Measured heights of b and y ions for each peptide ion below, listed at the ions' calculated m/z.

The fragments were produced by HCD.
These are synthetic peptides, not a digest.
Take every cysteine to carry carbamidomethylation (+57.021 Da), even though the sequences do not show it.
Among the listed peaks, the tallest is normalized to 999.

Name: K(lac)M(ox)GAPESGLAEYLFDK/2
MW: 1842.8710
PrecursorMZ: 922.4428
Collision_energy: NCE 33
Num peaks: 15
147.113 292 y1
262.140 147 y2
348.159 293 b2
405.180 519 b3
409.208 260 y3
476.217 417 b4
522.292 76 y4
685.356 260 y5
814.398 127 y6
885.435 108 y7
1055.541 82 y9
1142.573 197 y10
1271.615 80 y11
1368.668 999 y12
1496.727 304 y14

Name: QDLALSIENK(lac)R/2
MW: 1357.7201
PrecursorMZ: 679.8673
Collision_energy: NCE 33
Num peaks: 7
175.119 999 y1
244.093 360 b2
357.177 528 b3
428.214 277 b4
489.278 158 y3
541.298 290 b5
628.330 151 b6

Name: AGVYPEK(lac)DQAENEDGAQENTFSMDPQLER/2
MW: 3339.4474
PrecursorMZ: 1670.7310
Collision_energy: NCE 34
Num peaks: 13
175.119 82 y1
228.134 78 b3
304.162 27 y2
417.246 42 y3
545.304 25 y4
642.357 999 y5
757.384 81 y6
888.424 48 y7
975.456 124 y8
1122.525 51 y9
1223.573 58 y10
1337.615 35 y11
1722.775 30 y15

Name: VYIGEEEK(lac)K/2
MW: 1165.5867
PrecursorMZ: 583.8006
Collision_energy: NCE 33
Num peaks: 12
147.113 86 y1
263.139 509 b2
347.229 236 y2
376.223 22 b3
452.735 69 y7++
476.271 65 y3
562.287 14 b5
605.314 121 y4
734.357 84 y5
791.378 999 y6
904.462 926 y7
1067.526 183 y8